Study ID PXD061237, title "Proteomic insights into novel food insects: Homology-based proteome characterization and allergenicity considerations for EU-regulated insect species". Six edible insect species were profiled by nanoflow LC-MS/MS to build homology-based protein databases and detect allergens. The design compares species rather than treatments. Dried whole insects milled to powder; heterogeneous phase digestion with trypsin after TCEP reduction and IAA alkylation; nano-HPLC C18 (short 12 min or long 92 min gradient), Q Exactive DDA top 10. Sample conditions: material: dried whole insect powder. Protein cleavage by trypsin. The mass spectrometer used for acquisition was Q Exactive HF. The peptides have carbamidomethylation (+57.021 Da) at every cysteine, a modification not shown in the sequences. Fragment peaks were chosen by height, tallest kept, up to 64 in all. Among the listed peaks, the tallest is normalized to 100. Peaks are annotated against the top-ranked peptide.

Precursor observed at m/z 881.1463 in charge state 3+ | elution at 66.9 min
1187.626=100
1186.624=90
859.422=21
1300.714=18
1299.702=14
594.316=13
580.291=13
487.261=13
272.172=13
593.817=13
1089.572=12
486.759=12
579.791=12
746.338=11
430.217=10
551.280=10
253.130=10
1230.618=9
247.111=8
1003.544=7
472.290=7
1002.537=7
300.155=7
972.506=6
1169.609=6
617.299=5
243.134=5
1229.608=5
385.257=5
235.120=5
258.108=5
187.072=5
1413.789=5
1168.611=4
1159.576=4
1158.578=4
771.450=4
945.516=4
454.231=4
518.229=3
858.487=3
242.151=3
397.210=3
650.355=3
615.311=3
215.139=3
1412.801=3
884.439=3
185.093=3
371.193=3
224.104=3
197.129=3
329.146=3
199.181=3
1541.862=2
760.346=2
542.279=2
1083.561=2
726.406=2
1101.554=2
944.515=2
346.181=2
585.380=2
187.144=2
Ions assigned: 1187.626 -> y11 iso1, 1186.624 -> y11, 859.422 -> b8, 1300.714 -> y12 iso1, 1299.702 -> y12, 594.316 -> y11^2 iso1, 272.172 -> y2, 593.817 -> y11^2, 1089.572 -> y10, 746.338 -> b7, 247.111 -> b2, 1003.544 -> y9 iso1, 472.290 -> y4, 1002.537 -> y9, 300.155 -> int LEG, 972.506 -> b9, 1169.609 -> y11-NH3, 617.299 -> b6, 243.134 -> int EL, 1229.608 -> b12, 385.257 -> y3, 258.108 -> int EGA, 187.072 -> int EG, 1168.611 -> y11-H2O, 1159.576 -> b11 iso1, 1158.578 -> b11, 771.450 -> y6, 945.516 -> y8, 454.231 -> b5-CH4SO, 518.229 -> b5, 858.487 -> y7, 242.151 -> int GAI, 397.210 -> b4-CH4SO, 650.355 -> y12^2, 215.139 -> int EL-CO, 1412.801 -> y13, 185.093 -> int PS, 371.193 -> int VDGV, 329.146 -> int PSGS, 1101.554 -> b10, 944.515 -> a9, 346.181 -> b3, 585.380 -> y5
Possible sequences:
#1 VM(+15.99)VDGVELLEGAILPSGSSWLSLPR 99%
PTMs: oxidation on M2
Formula: C118H193N29O37S
Matched intensity: 78%
Bonds covered: 21 of 24
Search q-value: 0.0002
Order not shown by the fragments: V1-M2, D4-G5, P24-R25